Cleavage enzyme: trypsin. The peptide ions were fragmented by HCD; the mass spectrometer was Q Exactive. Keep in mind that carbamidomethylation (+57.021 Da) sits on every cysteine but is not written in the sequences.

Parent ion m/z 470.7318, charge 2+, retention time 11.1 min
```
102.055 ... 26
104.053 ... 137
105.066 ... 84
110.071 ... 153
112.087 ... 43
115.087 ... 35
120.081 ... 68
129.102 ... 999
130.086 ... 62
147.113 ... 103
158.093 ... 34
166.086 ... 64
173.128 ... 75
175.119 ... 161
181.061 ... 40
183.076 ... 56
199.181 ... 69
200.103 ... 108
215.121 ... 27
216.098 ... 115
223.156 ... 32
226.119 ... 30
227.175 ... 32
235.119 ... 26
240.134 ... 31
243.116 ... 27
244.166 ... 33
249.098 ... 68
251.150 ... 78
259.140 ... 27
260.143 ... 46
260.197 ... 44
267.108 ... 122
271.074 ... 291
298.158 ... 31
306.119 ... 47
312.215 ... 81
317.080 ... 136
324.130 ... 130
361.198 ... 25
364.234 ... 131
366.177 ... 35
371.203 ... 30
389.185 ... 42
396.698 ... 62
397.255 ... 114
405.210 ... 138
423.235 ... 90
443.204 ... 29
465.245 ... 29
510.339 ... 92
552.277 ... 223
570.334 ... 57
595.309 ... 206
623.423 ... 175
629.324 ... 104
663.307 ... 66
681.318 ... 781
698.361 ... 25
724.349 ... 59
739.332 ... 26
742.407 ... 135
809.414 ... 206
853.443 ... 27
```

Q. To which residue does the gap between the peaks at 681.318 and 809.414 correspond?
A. Here the gap is 128.096, a match for lysine (K) with its residue mass of 128.095.

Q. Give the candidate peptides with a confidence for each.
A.
1) MKEEFTR, high

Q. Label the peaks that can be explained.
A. y1 (175.12), y3 (423.24), y4 (552.28), y5 (681.32), y6 (809.41), y6(2+) (405.21), b2 (260.14), b3 (389.19), y1-NH3 (158.09), y2-NH3 (259.14), y5-H2O (663.31), y6-NH3(2+) (396.70), b2-NH3 (243.12), E immonium (102.06), M immonium (104.05), R-NH3 immonium (112.09), F immonium (120.08)

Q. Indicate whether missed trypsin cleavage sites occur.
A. Cleavage did not occur after K2; the total is 1.

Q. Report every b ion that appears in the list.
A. b2 and b3.